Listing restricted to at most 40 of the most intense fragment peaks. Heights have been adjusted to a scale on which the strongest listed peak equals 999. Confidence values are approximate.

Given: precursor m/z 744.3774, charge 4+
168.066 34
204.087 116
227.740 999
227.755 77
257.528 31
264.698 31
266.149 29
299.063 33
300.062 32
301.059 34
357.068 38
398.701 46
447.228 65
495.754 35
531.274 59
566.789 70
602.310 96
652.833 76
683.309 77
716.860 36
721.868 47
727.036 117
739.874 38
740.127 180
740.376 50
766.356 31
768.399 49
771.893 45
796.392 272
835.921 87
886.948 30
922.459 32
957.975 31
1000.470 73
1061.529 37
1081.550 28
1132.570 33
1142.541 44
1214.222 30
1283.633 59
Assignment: RPGNEELPPAAATGATSLVAAPHSSSSSPSK
Match confidence: 0.90
PTMs: none; Molecular formula: C125H204N38O46; Mass error: +0.4 ppm; Matched intensity: 50%
Assignments:
  796.392 b7
  740.127 parent-17^4+
  727.036 y24^3+
  602.310 b12^2+
  835.921 y18^2+
  683.309 b6
  652.833 b13^2+
  1000.470 y10
  566.789 b11^2+
  447.228 b8^2+
  531.274 b10^2+
  740.376 parent-17^4+ M+1
  768.399 a7
  398.701 b7^2+
  771.893 y16^2+
  1142.541 y12
  739.874 parent-18^4+
  1061.529 b10
  716.860 b15^2+
  495.754 b9^2+
  1132.570 b11
  766.356 y8
  266.149 int. PPA
  1081.550 y24-17^2+

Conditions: Protease: trypsin. The technique used to fragment the peptides was HCD.